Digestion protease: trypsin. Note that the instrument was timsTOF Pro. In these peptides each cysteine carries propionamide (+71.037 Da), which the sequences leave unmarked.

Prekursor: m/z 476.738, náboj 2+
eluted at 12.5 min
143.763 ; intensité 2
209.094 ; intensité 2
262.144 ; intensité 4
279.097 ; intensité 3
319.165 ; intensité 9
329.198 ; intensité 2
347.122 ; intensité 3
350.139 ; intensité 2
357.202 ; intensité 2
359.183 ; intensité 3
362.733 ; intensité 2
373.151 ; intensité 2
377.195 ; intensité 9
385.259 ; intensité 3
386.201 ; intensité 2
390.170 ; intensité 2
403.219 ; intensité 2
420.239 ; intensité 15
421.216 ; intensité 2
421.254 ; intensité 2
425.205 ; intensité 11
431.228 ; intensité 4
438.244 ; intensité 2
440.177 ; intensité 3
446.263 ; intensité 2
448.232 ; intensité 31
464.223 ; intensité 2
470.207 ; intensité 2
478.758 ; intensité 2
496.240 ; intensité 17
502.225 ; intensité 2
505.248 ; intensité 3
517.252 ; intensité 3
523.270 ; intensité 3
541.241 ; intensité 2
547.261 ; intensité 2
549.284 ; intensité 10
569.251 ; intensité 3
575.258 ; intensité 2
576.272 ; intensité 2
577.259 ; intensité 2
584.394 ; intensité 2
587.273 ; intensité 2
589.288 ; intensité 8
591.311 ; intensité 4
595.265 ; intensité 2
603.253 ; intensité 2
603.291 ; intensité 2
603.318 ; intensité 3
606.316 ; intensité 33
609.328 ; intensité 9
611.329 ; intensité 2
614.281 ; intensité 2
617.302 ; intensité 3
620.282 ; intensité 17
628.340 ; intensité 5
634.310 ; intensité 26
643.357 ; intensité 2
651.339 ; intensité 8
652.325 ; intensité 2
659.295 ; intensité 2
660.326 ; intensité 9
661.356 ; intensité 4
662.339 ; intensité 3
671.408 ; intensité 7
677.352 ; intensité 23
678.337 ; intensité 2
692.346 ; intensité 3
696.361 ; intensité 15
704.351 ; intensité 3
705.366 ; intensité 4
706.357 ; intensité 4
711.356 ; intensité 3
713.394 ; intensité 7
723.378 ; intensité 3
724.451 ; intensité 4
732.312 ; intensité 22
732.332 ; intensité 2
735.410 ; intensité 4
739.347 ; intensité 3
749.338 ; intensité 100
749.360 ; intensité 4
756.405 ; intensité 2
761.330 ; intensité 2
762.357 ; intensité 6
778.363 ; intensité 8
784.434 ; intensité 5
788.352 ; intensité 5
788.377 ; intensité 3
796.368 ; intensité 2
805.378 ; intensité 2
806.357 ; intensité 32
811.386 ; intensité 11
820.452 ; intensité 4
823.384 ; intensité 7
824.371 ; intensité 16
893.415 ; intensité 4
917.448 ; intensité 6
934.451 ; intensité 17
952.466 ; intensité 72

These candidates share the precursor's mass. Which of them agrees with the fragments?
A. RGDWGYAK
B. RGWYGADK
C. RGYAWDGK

Chosen: C (RGYAWDGK).

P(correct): 99%
Labelled peaks:
y3: 319.17
b3-18: 359.18
internal AWD: 373.15
b3: 377.20
y7-17^2: 390.17
a4: 420.24
b4: 448.23
y4: 505.25
y5: 576.27
a5: 606.32
b5: 634.31
b6-17: 732.31
y6: 739.35
b6: 749.34
y7-18: 778.36
b7-18: 788.35
y7: 796.37
b7: 806.36
prec: 952.47